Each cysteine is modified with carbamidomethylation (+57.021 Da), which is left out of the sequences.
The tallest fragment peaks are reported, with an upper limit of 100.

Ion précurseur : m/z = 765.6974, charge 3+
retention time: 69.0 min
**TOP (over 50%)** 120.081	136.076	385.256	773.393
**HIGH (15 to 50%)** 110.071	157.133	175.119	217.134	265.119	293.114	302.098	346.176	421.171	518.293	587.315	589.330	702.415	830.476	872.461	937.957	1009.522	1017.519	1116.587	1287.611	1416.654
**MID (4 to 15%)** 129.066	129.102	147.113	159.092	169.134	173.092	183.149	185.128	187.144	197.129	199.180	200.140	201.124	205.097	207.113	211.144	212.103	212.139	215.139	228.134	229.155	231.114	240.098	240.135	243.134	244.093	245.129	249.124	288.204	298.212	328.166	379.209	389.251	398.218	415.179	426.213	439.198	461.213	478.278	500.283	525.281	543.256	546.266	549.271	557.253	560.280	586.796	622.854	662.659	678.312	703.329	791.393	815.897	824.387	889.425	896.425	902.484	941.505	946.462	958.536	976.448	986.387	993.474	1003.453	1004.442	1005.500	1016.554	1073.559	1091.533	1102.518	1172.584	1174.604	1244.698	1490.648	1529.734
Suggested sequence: YEQPFTLEDYHVWSDPLR
Estimated confidence: 0.99
Molecular formula: C107H147N25O32; Monoisotopic mass: 2294.0644 Da; Bond coverage: 16 of 17; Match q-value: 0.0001; Source protein: Citramalate synthase (GQ588_12945, A0A857DM06); Position in protein: 402-419; Protein's organism: Dehalobacter restrictus; Order not fixed by the main ion series: Y1-E2
Identified fragments: 385.256 y3, 136.076 imm Y, 120.081 imm F, 773.393 y6, 265.119 a2, 175.119 y1, 293.114 b2, 872.461 y7, 1009.522 y8, 110.071 imm H, 937.957 y15++, 217.134 int PF-CO, 587.315 y5, 1416.654 y11, 1287.611 y10, 346.176 int PFT, 421.171 b3, 815.897 y13++, 245.129 int PF, 1172.584 y9, 183.149 int PL-CO, 215.139 int TL, 993.474 y16-NH3++, 211.144 int PL, 703.329 int PFTLED, 187.144 int TL-CO, 889.425 y14++, 328.166 int PFT-H2O, 500.283 y4, 197.129 int TL-H2O, 1529.734 y12, 243.134 int LE, 249.124 int FT, 586.796 y9++, 159.092 imm W, 231.114 int FT-H2O, 288.204 y2, 1004.442 b16++
Likely also present: FGAGQVSLSFETDQQLAETIR [z=3] - 205.097 b2, 389.251 y3, 461.213 b5, 518.293 y4, 560.280 b6, 589.330 y5, 702.415 y6, 830.476 y7, 958.536 y8, 1073.559 y9, 1174.604 y10

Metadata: Species of origin: Dehalobacter restrictus. Digested with trypsin. The spectra come from Orbitrap Exploris 480, and fragmentation was by HCD.